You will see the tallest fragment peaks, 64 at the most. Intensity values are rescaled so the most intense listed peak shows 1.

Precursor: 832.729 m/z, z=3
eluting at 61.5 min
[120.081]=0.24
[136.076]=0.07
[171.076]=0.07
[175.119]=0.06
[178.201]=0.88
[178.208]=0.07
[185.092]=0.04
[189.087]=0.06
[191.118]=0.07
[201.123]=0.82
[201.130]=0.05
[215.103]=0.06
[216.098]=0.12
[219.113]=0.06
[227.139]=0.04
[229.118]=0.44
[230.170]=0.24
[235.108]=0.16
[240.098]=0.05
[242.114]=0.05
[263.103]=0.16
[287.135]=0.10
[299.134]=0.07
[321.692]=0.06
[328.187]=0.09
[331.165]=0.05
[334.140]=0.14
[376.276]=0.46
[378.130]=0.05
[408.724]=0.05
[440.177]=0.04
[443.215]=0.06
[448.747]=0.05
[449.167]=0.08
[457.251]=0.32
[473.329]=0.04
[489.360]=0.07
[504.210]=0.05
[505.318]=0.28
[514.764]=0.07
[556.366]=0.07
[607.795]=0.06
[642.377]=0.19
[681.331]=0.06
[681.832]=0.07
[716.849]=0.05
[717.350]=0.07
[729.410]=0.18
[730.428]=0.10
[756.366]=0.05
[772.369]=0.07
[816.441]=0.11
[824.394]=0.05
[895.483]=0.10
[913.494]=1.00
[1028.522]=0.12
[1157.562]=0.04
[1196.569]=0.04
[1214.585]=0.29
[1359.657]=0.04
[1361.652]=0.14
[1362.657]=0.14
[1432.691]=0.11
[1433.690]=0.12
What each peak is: 376.276 y1 +K(tmt); 505.318 y2 +E; 642.377 y3 +H; 321.692 y3(2+); 729.410 y4 +S; 816.441 y5 +S; 408.724 y5(2+); 913.494 y6 +P; 457.251 y6(2+); 1028.522 y7 +D; 514.764 y7(2+); 1157.562 y8 +E; 1214.585 y9 +G; 607.795 y9(2+); 1361.652 y10 +F; 681.331 y10(2+); 1432.691 y11 +A; 716.849 y11(2+); 824.394 y13(2+) +SQ; 229.118 b2 +DL; 328.187 b3 +V; 443.215 b4 +D; 895.483 y6-H2O; 1196.569 y9-H2O; 772.369 y12-NH3(2+); 201.123 a2; 171.076 int(ST-H2O); 185.092 int(PS); 189.087 int(ST); 191.118 int(FA-CO); 215.103 int(VD); 216.098 int(SQ); 219.113 int(FA); 235.108 int(DF-CO); 263.103 int(DF); 287.135 int(SQA); 334.140 int(DFA); 449.167 int(FGED); 120.081 immonium F; 230.170 whole tag; 681.832 y10(2+) M+1; 717.350 y11(2+) M+1; 1362.657 y10 M+1; 1433.690 y11 M+1
Candidate: DLVDFASTSQAFGEDPSSHEK(tmt)
Conf.: confident
Chemical formula: C105[13C]4H163N26[15N]O40 | Calculated mass: 2495.1655 Da | Matched intensity: 79% | Bonds covered: 15 of 20 | Species: Mus musculus

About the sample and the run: Derived from Mus musculus. Recorded for this sample: run type: fraction series; material: liver; genotype: Hlcs floxed; time: 24 h fasted; tmt mix: eGFP-injected control and iCre-injected Hlcs liver knockout; fraction: 22. Digestion of the proteins employed trypsin. Instrument = Orbitrap Fusion Lumos; fragmentation = HCD.